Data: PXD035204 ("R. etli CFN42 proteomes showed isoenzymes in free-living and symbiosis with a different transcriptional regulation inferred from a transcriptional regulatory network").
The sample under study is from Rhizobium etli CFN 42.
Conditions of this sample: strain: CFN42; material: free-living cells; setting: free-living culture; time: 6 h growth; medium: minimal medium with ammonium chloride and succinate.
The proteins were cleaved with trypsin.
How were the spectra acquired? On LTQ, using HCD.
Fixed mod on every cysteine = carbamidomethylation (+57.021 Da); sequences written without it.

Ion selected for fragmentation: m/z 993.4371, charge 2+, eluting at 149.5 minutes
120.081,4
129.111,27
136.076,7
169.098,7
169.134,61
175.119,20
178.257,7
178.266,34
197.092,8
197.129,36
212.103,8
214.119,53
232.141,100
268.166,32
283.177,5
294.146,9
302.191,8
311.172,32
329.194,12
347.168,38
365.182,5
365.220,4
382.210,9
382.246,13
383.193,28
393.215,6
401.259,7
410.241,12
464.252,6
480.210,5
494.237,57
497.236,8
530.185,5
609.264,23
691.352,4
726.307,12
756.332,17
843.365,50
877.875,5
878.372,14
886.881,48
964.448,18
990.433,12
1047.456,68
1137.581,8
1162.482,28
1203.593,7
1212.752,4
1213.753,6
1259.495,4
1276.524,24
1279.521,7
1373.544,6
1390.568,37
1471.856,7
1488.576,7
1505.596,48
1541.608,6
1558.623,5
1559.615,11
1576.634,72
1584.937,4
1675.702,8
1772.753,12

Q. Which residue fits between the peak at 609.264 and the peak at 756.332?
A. Peak-to-peak difference 147.068; matches phenylalanine (F), residue mass 147.068.

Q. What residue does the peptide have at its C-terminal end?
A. Arginine (R)

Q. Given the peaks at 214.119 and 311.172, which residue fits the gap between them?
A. Between the peaks lies a gap of 97.053, matching proline (P), for which the residue mass is 97.053.

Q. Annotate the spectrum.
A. imm. F 120.081; internal PV-CO 169.134; y1 175.119; b2-NH3 197.092; internal PV 197.129; internal NP 212.103; b2 214.119; y2 232.141; internal PVA 268.166; a3 283.177; b3-NH3 294.146; b3 311.172; y3 347.168; internal NPVA 382.210; a4 382.246; internal PVAD 383.193; b4-NH3 393.215; b4 410.241; b5-NH3 464.252; y4 494.237; internal PVADN 497.236; y5 609.264; y6 756.332; y7 843.365; y16-H2O(2+) 877.875; y16-NH3(2+) 878.372; y16(2+) 886.881; y8 990.433; y9 1047.456; y10 1162.482; y11-NH3 1259.495; y11 1276.524; y12-NH3 1373.544; y12 1390.568; y13-NH3 1488.576; y13 1505.596; y14-H2O 1558.623; y14-NH3 1559.615; y14 1576.634; y15 1675.702; y16 1772.753

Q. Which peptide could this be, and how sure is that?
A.
- VNPVADNNDGFSFDFN[+0.9840]GR, almost certain, 99%

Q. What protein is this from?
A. Probable periplasmic serine endoprotease DegP-like (degPch2, Q2KAN8), residues 74 to 91.